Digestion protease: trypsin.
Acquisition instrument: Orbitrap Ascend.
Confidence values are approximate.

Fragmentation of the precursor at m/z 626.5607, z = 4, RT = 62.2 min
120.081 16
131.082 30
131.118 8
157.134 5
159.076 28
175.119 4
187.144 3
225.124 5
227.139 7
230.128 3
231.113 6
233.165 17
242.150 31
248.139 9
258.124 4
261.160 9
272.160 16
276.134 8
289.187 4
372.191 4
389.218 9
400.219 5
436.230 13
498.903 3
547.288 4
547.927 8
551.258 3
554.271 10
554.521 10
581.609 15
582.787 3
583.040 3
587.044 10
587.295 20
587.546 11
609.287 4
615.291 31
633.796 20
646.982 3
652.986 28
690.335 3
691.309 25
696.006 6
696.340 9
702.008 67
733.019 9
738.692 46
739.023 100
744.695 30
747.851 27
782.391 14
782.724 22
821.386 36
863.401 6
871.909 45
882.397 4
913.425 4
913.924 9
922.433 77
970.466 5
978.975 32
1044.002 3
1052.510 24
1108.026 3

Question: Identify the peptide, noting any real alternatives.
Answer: SAIQFLTTFLDNNRHGHDFNR [99%]

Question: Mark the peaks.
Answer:
* 175.119 = y1
* 436.230 = y3
* 551.258 = y4
* 276.134 = y4++
* 882.397 = y7
* 633.796 = y10++
* 691.309 = y11++
* 747.851 = y12++
* 498.903 = y12+++
* 821.386 = y13++
* 547.927 = y13+++
* 871.909 = y14++
* 581.609 = y14+++
* 922.433 = y15++
* 615.291 = y15+++
* 978.975 = y16++
* 652.986 = y16+++
* 1052.510 = y17++
* 702.008 = y17+++
* 744.695 = y18+++
* 782.391 = y19+++
* 587.044 = y19++++
* 159.076 = b2
* 272.160 = b3
* 400.219 = b4
* 547.288 = b5
* 739.023 = b19+++
* 863.401 = y14-NH3++
* 913.425 = y15-H2O++
* 913.924 = y15-NH3++
* 970.466 = y16-NH3++
* 1044.002 = y17-NH3++
* 131.082 = a2
* 233.165 = int FL-CO
* 242.150 = int IQ
* 261.160 = int FL
* 389.218 = int IQF
* 120.081 = imm F
* 587.295 = y19++++ iso1
* 587.546 = y19++++ iso2
* 782.724 = y19+++ iso1